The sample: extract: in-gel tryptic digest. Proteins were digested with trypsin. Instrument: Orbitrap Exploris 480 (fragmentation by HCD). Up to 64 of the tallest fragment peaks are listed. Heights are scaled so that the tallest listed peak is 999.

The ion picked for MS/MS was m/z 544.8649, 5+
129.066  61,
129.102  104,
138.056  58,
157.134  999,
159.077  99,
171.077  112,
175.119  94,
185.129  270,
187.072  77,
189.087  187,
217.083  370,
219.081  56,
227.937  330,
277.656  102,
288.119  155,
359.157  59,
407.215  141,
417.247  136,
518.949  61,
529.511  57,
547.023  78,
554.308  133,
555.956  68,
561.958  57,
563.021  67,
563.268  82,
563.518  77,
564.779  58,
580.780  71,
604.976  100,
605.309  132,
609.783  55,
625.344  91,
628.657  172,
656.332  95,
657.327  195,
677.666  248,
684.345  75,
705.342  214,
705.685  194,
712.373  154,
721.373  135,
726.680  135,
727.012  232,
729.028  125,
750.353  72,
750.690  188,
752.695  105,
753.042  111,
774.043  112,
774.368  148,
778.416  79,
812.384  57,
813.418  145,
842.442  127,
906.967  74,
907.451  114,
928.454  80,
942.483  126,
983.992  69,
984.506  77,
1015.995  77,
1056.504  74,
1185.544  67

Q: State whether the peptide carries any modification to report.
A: Yes. Modification(s): oxidation on M7 and oxidation on M8.

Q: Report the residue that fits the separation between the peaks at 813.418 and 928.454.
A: Delta = 115.036; match: aspartate (D) (residue mass 115.027).

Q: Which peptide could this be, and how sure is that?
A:
  AITDAAM[Oxidation]M[Oxidation]AEELKKEQDTSAHLER | secure, 99%

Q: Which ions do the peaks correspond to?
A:
| m/z | ion |
|---|---|
| 157.134 | a2 |
| 217.083 | int(TD) |
| 185.129 | b2 |
| 677.666 | y17^3+ |
| 727.012 | y18^3+ isotope |
| 657.327 | y11^2+ |
| 750.690 | y19^3+ isotope |
| 189.087 | int(TS) |
| 628.657 | y16^3+ |
| 288.119 | int(TDA) |
| 712.373 | y6 |
| 813.418 | y7 |
| 407.215 | y7^2+ |
| 417.247 | y3 |
| 721.373 | y12^2+ |
| 726.680 | y18^3+ |
| 554.308 | y4 |
| 605.309 | y15^3+ isotope |
| 842.442 | y14^2+ |
| 942.483 | y16^2+ |
| 171.077 | int(TS-H2O) |
| 774.043 | y20^3+ |
| 277.656 | y4^2+ |
| 604.976 | y15^3+ |
| 159.077 | int(SA) |
| 175.119 | y1 |
| 625.344 | y5 |
| 928.454 | y8 |
| 187.072 | int(DA) |
| 1015.995 | y17^2+ |
| 906.967 | y15^2+ |
| 1056.504 | y9 |
| 750.353 | y19^3+ |
| 983.992 | y17-CH4SO^2+ |
| 1185.544 | y10 |
| 518.949 | y13^3+ |
| 359.157 | int(TDAA) |
| 561.958 | y14^3+ |
| 812.384 | y21^3+ |
| 219.081 | int(AM[Oxidation]) |